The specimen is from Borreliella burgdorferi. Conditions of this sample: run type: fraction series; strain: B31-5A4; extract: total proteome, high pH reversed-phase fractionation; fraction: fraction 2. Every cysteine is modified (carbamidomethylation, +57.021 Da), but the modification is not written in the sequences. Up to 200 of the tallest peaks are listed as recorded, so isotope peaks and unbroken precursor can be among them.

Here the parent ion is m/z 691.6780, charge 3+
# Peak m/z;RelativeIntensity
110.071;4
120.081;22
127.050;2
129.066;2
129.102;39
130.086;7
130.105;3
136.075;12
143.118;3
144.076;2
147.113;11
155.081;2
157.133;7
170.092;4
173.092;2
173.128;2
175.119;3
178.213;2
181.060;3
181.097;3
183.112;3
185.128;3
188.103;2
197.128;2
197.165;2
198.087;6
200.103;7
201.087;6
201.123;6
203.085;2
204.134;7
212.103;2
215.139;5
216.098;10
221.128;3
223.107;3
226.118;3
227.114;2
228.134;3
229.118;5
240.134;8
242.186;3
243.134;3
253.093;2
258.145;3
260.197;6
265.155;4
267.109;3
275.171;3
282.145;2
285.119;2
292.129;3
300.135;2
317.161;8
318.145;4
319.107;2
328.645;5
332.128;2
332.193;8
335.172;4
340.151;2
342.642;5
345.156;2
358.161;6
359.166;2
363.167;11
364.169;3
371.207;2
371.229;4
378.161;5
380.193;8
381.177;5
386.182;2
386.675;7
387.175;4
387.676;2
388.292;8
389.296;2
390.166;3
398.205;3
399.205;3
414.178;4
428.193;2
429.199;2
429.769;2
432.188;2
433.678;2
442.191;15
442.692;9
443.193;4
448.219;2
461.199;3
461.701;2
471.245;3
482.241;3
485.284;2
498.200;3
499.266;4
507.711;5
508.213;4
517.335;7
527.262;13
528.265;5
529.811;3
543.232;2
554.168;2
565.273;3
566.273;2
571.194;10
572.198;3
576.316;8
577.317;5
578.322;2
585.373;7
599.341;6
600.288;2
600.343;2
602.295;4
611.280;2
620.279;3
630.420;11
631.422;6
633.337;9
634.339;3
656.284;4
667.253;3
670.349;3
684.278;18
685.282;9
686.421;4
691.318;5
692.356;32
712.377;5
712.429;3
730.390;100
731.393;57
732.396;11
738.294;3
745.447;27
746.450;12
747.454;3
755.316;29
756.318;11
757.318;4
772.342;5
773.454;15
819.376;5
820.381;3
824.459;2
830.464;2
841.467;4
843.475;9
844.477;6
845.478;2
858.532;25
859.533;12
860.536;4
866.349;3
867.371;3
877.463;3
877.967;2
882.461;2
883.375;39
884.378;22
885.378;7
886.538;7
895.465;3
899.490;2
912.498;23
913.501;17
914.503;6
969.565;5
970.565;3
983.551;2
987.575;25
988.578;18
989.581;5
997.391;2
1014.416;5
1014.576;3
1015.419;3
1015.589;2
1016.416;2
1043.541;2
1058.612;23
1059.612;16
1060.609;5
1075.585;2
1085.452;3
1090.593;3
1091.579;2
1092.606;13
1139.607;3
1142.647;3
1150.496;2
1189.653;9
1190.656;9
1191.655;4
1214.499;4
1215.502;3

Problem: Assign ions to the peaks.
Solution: 129.102 is y1-H2O; 745.447 is y6; 987.575 is y8; 858.532 is y7; 1058.612 is y9; 988.578 is y8 iso1; 1059.612 is y9 iso1; 746.450 is y6 iso1; 859.533 is y7 iso1; 630.420 is y5; 147.113 is y1; 388.292 is y3; 517.335 is y4; 130.086 is y1-NH3; 631.422 is y5 iso1; 260.197 is y2; 1060.609 is y9 iso2; 969.565 is y8-H2O; 989.581 is y8 iso2; 860.536 is y7 iso2; 110.071 is H immonium; 529.811 is y9++; 242.186 is y2-H2O; 970.565 is y8-H2O iso1; 747.454 is y6 iso2; 130.105 is y1-H2O iso1; 670.349 is prec-CH4SO+++; 429.769 is y7++; 389.296 is y3 iso1; 129.066 is a1; 997.391 is b8-H2O; 485.284 is y8-H2O++

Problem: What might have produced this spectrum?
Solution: [Acetyl]-NM[Oxidation]HDLAQM[Oxidation]AEIDLEKIK
Match confidence: 0.85
Close rivals: [Acetyl]-NM[Oxidation]H[Oxidation]DLAQMAEIDLEKIK 0.05

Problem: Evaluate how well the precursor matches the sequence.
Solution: The calculated m/z comes out at 691.6712, for an error of +9.8 ppm.

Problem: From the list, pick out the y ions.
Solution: y1, y2, y3, y4, y5, y6, y7, y8 and y9.

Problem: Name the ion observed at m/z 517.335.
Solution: At m/z 517.335 the ion is y4, which denotes the last 4 residues (EKIK), charge 1+.